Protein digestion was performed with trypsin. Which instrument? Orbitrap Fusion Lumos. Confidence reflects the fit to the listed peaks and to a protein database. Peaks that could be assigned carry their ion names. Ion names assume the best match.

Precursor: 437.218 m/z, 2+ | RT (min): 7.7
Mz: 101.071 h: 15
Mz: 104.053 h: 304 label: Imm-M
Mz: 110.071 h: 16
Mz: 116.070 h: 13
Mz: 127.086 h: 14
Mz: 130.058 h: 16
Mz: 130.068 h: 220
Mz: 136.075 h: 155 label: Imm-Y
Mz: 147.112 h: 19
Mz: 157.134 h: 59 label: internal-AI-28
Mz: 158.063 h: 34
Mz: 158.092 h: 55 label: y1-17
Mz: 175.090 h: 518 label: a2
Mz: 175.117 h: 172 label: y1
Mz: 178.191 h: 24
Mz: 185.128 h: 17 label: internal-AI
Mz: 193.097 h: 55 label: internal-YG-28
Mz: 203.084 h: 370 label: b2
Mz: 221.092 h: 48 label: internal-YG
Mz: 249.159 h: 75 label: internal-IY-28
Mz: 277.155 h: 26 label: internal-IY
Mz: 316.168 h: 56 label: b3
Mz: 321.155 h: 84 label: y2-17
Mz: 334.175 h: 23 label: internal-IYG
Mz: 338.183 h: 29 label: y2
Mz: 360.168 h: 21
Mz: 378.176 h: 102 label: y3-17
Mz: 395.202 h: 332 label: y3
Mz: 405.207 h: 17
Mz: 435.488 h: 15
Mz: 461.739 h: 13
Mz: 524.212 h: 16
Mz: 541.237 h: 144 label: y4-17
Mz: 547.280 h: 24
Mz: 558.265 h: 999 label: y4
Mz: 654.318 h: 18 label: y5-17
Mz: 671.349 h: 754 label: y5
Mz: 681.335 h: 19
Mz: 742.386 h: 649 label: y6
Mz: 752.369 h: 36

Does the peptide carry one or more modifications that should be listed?
No, nothing to report.

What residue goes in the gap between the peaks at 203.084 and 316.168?
They sit 113.084 apart, and that matches leucine or isoleucine (L/I) (residue mass 113.084).

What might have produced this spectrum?
MAIYGYR (confidence 99%)